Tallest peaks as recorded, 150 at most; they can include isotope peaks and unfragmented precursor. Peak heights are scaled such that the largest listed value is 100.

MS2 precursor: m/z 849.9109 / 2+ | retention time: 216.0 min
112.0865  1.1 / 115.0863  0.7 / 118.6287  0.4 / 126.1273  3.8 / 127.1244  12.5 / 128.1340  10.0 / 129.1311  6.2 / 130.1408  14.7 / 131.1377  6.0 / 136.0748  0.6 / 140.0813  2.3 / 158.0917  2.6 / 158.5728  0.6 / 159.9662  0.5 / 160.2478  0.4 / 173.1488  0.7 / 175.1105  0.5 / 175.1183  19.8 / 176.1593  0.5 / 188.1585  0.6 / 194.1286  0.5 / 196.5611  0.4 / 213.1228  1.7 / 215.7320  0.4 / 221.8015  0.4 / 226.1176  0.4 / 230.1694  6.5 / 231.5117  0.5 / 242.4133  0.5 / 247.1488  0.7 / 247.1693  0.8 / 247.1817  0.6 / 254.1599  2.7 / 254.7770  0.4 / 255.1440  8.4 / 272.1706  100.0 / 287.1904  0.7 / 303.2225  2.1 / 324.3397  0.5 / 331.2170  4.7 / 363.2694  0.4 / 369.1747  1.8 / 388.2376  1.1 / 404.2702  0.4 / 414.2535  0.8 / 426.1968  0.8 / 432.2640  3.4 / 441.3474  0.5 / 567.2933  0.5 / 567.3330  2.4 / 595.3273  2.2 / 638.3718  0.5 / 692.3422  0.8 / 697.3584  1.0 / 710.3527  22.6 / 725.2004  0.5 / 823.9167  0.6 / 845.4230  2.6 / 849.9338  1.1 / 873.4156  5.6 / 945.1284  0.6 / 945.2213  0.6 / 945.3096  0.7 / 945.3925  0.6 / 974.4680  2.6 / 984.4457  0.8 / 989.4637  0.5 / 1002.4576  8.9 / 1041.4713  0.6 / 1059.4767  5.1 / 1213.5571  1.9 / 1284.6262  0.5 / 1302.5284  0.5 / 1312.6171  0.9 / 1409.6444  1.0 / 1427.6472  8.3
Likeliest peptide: [+229.1629]-TTYDYEGPGVDPR
Certainty: 0.99
Formula: C72[13C]4H112N17[15N]O26; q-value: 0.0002; Residues the ladder does not order: P8-G9
Annotation: 112.0865 R-NH3 immonium; 126.1273 tag reporter; 127.1244 tag reporter; 128.1340 tag reporter; 129.1311 tag reporter; 130.1408 tag reporter; 131.1377 tag reporter; 136.0748 Y immonium; 158.0917 y1-NH3; 175.1183 y1; 230.1694 cleaved tag; 254.1599 y2-H2O; 255.1440 y2-NH3; 272.1706 y2; 303.2225 a1; 331.2170 b1; 369.1747 internal PGVD; 404.2702 a2; 414.2535 b2-H2O; 432.2640 b2; 567.3330 a3; 595.3273 b3; 692.3422 b4-H2O; 697.3584 y7; 710.3527 b4; 845.4230 a5; 873.4156 b5; 974.4680 a6; 984.4457 b6-H2O; 989.4637 y9; 1002.4576 b6; 1041.4713 b7-H2O; 1059.4767 b7; 1213.5571 b9; 1284.6262 a10; 1312.6171 b10; 1409.6444 b11-H2O; 1427.6472 b11

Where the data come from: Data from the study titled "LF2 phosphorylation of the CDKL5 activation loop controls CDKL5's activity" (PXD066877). Species sampled: Chlamydomonas reinhardtii. Conditions of this sample: method: TMT 6-plex, Q Exactive Plus. Enzyme used for proteolysis: trypsin. Fragmentation was done with HCD.